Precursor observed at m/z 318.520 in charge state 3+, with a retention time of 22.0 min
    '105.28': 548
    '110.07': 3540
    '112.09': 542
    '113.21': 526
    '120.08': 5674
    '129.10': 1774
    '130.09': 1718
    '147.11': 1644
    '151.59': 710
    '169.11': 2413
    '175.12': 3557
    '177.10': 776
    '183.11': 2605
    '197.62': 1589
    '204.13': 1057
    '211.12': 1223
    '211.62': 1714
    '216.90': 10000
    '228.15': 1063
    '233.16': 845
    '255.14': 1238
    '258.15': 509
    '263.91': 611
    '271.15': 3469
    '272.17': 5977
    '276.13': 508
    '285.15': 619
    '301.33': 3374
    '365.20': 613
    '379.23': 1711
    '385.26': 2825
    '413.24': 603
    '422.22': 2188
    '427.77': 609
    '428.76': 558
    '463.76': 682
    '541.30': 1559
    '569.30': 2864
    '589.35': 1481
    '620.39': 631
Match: ARHGFLPR
Certainty: very strong
Modified residues: none
Elemental formula: C43H68N16O9
Calculated monoisotopic mass: 952.5355 Da
Cleavages seen: 6 of 7
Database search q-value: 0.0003
Protein match: Myelin basic protein (Mbp, P04370)
Cleavage: one end was not made by the enzyme
Residues whose order the peaks leave open: A1-R2
Fragment annotation:
    '105.28': 548 [?]
    '110.07': 3540 [imm. H]
    '112.09': 542 [imm. R-NH3]
    '113.21': 526 [?]
    '120.08': 5674 [imm. F]
    '129.10': 1774 [?]
    '130.09': 1718 [?]
    '147.11': 1644 [?]
    '151.59': 710 [?]
    '169.11': 2413 [?]
    '175.12': 3557 [y1]
    '177.10': 776 [?]
    '183.11': 2605 [b3(2+)]
    '197.62': 1589 [?]
    '204.13': 1057 [?]
    '211.12': 1223 [b2-NH3]
    '211.62': 1714 [b4(2+)]
    '216.90': 10000 [?]
    '228.15': 1063 [b2]
    '233.16': 845 [?]
    '255.14': 1238 [y2-NH3]
    '258.15': 509 [?]
    '263.91': 611 [?]
    '271.15': 3469 [?]
    '272.17': 5977 [y2]
    '276.13': 508 [?]
    '285.15': 619 [b5(2+)]
    '301.33': 3374 [?]
    '365.20': 613 [b3]
    '379.23': 1711 [?]
    '385.26': 2825 [y3]
    '413.24': 603 [?]
    '422.22': 2188 [b4]
    '427.77': 609 [?]
    '428.76': 558 [?]
    '463.76': 682 [?]
    '541.30': 1559 [a5]
    '569.30': 2864 [b5]
    '589.35': 1481 [y5]
    '620.39': 631 [?]

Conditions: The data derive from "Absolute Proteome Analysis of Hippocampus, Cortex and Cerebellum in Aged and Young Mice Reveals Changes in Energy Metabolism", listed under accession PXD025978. The sample comes from Mus musculus. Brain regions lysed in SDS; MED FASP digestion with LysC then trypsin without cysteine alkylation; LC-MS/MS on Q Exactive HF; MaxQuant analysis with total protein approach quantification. The protease used was trypsin. The instrument was Q Exactive HF, and the fragmentation method was HCD.